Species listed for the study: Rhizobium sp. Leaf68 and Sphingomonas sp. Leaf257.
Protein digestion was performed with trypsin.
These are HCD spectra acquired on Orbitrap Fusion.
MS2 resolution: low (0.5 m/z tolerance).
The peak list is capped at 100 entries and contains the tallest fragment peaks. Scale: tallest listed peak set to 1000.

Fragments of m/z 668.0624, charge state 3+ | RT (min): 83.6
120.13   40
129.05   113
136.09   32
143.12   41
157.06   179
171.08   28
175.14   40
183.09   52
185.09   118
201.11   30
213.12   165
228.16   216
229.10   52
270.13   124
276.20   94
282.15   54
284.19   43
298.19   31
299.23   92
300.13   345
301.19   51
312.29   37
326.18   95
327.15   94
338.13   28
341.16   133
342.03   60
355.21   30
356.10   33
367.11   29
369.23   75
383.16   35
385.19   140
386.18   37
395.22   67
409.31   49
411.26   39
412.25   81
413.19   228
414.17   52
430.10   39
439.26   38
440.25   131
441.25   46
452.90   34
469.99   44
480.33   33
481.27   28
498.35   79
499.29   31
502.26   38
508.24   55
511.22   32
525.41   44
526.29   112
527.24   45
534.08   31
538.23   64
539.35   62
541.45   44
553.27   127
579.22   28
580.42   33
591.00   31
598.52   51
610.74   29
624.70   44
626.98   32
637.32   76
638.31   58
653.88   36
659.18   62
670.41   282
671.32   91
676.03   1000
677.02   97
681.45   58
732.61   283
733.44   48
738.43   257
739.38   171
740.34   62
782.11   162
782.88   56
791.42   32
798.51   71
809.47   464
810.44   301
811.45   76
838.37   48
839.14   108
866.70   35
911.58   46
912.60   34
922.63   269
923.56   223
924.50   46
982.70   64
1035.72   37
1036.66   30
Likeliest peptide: GVAVLVIPGDVALKPAPETR (confidence 0.99)
Formula: C91H156N24O26 | Monoisotopic mass: 2001.1623 Da | Intensity explained: 33% | Cleavages seen: 12 of 19 | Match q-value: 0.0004 | From protein: Pyruvate dehydrogenase [ubiquinone] (poxB, A0ABU5LSY9) | Protein positions: 153-172 | Measured neutral mass: 2001.165 Da | Residues whose order the peaks leave open: G1-V2, V4-L5, P8-V11, P15-A16, P17-E18
Fragment annotation: {"y13++": 676.03, "y14++": 732.61, "y6": 670.41, "b3": 228.16, "b2": 157.06, "y15++": 782.11, "b5": 440.25, "a2": 129.05, "y2": 276.20, "a4": 299.23, "y6 isotope": 671.32, "a5": 412.25, "y7": 798.51, "y9": 982.70, "b5 isotope": 441.25, "y8": 911.58, "y1": 175.14, "y4": 502.26, "y8 isotope": 912.60}